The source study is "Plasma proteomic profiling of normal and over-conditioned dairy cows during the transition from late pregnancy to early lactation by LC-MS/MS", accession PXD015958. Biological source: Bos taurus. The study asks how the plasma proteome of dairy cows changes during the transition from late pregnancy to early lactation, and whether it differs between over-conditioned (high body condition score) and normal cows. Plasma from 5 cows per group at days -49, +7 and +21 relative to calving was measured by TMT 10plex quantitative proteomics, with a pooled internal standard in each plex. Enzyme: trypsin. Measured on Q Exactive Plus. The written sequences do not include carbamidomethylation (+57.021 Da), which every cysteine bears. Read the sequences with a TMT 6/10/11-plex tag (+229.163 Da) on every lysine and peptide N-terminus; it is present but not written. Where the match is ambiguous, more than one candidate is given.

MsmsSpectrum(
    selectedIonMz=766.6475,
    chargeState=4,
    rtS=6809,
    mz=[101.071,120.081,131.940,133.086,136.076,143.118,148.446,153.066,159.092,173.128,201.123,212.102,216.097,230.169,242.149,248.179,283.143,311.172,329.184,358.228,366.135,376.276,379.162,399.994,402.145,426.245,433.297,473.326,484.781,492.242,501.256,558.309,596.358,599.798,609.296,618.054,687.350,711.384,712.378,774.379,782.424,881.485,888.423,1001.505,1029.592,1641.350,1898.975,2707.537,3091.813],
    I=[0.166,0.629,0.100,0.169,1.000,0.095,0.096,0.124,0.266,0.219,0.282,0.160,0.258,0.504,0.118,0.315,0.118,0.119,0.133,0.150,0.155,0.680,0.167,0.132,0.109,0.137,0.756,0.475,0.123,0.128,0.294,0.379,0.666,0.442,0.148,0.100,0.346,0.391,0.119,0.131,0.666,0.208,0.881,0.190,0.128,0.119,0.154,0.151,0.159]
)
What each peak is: 376.28: y1 +K | 433.30: y2 +G | 596.36: y3 +Y | 711.38: y4 +D | 782.42: y5 +A | 881.49: y6 +V | 358.23: b1 +Q | 558.31: b3 +AE | 687.35: b4 +E | 774.38: b5 +S | 888.42: b6 +N | 1001.51: b7 +L | 173.13: internal-SL-CO | 201.12: internal-SL | 216.10: internal-QS | 242.15: internal-LQ | 311.17: internal-LQS-H2O | 329.18: internal-LQS | 379.16: internal-SQY | 101.07: imm. Q | 120.08: imm. F | 136.08: imm. Y | 230.17: intact tag
Best hit: QAEESNLQSLVSQYFQTVADYGK
Confidence: 99%
Chemical formula: C130[13C]8H213N31[15N]2O45; Monoisotopic mass: 3062.5602 Da; Precursor error: +0.2 ppm; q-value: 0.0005; Neutral mass: 3062.561 Da; Residues the ladder does not order: A2-E3, Q8-T17